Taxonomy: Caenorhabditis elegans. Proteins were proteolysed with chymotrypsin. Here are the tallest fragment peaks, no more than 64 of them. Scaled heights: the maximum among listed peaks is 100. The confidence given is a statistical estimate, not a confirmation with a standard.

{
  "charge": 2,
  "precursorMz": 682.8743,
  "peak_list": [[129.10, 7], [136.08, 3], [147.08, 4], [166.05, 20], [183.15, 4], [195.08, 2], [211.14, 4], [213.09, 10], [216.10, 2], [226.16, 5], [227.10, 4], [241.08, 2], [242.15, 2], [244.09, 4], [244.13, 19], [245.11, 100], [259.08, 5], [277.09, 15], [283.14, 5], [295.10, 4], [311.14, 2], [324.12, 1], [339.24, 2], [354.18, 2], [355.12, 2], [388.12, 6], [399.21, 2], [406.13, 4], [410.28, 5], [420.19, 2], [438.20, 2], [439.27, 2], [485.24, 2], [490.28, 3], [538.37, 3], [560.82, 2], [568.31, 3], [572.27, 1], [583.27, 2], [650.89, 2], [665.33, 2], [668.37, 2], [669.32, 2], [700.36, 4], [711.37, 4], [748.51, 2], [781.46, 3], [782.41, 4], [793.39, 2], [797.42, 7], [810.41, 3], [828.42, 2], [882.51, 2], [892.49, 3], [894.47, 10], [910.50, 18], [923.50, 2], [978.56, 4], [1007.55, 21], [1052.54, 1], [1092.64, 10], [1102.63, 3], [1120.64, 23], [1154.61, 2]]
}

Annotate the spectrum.
245.11 y(2), 1120.64 b(11), 1007.55 b(10), 910.50 b(9), 1092.64 a(11), 226.16 int(PK), 410.28 b(4), 183.15 a(2), 211.14 b(2), 244.09 int(GGE), 227.10 y(2)-H2O, 1102.63 b(11)-H2O, 781.46 b(8), 892.49 b(9)-H2O, 538.37 b(5), 882.51 a(9), 560.82 b(11)++, 339.24 b(3), 1154.61 y(11)

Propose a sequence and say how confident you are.
LPKAKGGEEPLPE - 99%

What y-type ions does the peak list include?
y2 and y11.

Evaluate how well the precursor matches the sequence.
Calculated m/z: 682.8746; error: -0.5 ppm.